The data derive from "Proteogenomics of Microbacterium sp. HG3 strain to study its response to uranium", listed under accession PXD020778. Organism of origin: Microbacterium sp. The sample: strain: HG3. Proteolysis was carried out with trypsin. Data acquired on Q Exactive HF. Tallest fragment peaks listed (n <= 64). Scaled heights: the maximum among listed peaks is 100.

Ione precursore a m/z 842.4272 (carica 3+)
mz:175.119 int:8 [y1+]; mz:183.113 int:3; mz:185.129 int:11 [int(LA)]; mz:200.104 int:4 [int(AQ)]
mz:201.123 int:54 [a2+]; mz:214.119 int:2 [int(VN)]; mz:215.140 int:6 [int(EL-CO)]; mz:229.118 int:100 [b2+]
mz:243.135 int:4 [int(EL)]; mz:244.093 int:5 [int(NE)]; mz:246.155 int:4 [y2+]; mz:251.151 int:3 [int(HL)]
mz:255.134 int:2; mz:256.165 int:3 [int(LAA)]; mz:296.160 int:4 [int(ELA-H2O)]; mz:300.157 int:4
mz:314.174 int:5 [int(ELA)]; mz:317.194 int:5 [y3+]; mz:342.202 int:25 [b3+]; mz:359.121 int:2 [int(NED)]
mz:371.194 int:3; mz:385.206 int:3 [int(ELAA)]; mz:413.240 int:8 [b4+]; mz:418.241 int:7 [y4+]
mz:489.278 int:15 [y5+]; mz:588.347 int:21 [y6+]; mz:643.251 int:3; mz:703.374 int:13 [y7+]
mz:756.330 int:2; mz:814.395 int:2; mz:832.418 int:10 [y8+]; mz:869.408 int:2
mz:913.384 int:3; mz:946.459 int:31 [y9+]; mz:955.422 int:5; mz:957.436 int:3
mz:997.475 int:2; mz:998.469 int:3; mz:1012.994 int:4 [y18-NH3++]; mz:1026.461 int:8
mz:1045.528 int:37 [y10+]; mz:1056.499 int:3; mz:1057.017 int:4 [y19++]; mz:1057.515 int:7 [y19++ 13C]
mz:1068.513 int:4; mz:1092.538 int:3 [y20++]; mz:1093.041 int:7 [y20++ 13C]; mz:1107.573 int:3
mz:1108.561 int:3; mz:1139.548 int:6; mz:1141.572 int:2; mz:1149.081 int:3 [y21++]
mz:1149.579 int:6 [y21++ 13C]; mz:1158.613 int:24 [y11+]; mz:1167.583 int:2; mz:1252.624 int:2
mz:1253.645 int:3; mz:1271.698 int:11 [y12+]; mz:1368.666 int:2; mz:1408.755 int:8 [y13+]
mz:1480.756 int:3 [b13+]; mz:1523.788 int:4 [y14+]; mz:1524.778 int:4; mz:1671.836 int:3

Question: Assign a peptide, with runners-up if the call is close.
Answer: {"VELAAQNEFDHLIVNEDVATAAR": 0.99}

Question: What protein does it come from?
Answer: Guanylate kinase (gmk, A0AAJ5VEB2, Microbacterium maritypicum), residues 270 to 292.

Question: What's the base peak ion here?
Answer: m/z 229.118 is labelled b2+, which refers to the first 2 residues (VE), charge 1+.